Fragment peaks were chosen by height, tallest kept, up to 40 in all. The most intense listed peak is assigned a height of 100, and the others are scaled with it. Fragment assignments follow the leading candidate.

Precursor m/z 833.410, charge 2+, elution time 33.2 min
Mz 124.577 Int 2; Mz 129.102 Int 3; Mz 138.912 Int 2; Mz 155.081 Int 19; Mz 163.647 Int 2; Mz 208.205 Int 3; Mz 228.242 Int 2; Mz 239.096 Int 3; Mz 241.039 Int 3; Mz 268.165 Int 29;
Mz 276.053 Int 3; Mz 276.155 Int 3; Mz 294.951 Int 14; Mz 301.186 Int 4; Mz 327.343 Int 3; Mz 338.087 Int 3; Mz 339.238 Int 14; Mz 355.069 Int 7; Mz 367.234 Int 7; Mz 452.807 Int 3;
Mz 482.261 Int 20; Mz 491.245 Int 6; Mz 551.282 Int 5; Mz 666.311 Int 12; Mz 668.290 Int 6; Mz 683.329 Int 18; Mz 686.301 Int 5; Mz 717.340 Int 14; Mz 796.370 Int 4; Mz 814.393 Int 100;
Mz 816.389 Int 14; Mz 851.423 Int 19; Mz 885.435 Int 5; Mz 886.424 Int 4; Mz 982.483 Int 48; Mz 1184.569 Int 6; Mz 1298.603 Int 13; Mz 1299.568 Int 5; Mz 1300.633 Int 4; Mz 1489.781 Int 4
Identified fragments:
276.16  y2+
491.25  y4+
717.34  y6+
814.39  y7+
885.44  y8+
982.48  y9+
155.08  b2+
268.17  b3+
367.23  b4+
482.26  b5+
683.33  b7+
851.42  b9+
129.10  y1-H2O+
551.28  b6-H2O+
666.31  b7-NH3+
339.24  a4+
668.29  internal PPESQE
Likeliest peptide: PGLVDSNPAPPESQEK isolated at M+1 (very likely)
PTMs: none
Theoretical neutral mass: 1663.8053 Da
Taxon: Homo sapiens
Observed mass: 1664.805 Da (M+1 peak)
Order not fixed by the main ion series: P1-G2, S6-N7, P11-E12, S13-Q14, E15-K16

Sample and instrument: This sample is of Homo sapiens origin. The sample was digested using trypsin. Peptides were fragmented with HCD.